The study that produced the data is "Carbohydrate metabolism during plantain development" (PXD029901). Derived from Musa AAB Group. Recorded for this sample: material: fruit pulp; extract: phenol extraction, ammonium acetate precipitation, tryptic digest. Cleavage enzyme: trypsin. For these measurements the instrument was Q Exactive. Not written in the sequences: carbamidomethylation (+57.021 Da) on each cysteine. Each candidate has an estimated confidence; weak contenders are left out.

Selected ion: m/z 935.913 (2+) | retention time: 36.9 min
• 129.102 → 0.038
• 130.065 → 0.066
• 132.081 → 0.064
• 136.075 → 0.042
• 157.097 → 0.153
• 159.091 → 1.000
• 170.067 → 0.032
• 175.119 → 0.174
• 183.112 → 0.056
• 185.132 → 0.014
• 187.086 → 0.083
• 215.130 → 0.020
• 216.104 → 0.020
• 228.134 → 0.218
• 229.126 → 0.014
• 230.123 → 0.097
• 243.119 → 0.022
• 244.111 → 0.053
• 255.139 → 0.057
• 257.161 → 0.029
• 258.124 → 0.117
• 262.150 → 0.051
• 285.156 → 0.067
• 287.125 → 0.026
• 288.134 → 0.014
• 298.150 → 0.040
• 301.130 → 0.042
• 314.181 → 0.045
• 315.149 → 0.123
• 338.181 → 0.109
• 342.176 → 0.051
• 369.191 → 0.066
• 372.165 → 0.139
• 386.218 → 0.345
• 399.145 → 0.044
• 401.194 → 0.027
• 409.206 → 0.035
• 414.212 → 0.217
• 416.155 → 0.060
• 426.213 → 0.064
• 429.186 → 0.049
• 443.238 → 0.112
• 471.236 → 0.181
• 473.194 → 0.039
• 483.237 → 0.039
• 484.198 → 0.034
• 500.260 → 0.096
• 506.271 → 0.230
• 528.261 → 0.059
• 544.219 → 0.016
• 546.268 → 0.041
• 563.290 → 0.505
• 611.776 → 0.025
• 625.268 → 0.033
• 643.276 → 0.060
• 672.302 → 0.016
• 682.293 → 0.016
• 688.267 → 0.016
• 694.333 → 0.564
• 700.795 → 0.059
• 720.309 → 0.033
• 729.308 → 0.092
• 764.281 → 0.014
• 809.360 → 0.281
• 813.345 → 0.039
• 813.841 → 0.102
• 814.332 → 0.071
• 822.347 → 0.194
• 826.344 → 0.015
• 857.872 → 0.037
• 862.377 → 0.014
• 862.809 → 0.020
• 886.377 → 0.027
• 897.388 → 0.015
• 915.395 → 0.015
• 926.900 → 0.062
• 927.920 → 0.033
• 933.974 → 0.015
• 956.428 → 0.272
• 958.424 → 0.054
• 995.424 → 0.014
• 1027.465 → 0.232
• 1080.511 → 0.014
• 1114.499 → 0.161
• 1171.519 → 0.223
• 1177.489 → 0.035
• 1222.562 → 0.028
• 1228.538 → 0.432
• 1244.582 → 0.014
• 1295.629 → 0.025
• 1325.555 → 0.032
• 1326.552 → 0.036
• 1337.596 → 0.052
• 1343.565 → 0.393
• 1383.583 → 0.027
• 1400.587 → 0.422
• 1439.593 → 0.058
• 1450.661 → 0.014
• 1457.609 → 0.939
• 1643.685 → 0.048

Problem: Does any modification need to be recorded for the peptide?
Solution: Yes, this peptide has deamidation on N7.

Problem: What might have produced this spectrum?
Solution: VGAWGGN(deam)GGSAFDMGPAYR, confident, 99%

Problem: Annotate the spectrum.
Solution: 159.091 = imm(W) | 1457.609 = y15 | 694.333 = y6 | 563.290 = y5 | 1228.538 = y12 | 1400.587 = y14 | 1343.565 = y13 | 386.218 = a4 | 809.360 = y7 | 956.428 = y8 | 1027.465 = y9 | 506.271 = y4 | 1171.519 = y11 | 228.134 = b3 | 414.212 = b4 | 822.347 = y16^2 | 471.236 = b5 | 175.119 = y1 | 1114.499 = y10 | 157.097 = b2 | 372.165 = internal GAWG | 258.124 = internal AW | 443.238 = a5 | 338.181 = y2 | 813.841 = y16-NH3^2 | 500.260 = a6 | 729.308 = y15^2 | 926.900 = precursor-H2O^2 | 416.155 = internal WGGN(deam) | 643.276 = b7 | 700.795 = y14^2 | 528.261 = b6 | 1439.593 = y15-H2O | 1643.685 = y16 | 136.075 = imm(Y) | 301.130 = internal WGG | 546.268 = y5-NH3 | 813.345 = y16-H2O^2 | 129.102 = a2 | 857.872 = y17^2 | 1326.552 = y13-H2O iso1 | 1177.489 = b13 | 625.268 = b7-H2O | 720.309 = y15-H2O^2 | 1325.555 = y13-H2O | 886.377 = y18^2 | 682.293 = b8-H2O | 826.344 = b10-H2O | 915.395 = b11 | 897.388 = b11-H2O

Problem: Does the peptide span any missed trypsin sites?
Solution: Zero missed sites.

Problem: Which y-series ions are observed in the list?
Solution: y1, y2, y4, y5, y6, y7, y8, y9, y10, y11, y12, y13, y14, y15, y16, y17 and y18.

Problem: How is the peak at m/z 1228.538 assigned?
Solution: The signal at m/z 1228.538 is annotated y12: the last 12 residues (GGSAFDMGPAYR), charge 1+.

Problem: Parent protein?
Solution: (wild Malaysian banana) hypothetical protein (GSMUA_228950.1, A0A8D7EYU5, Musa acuminata), residues 10 to 28 (other genes whose proteins hold it: 6).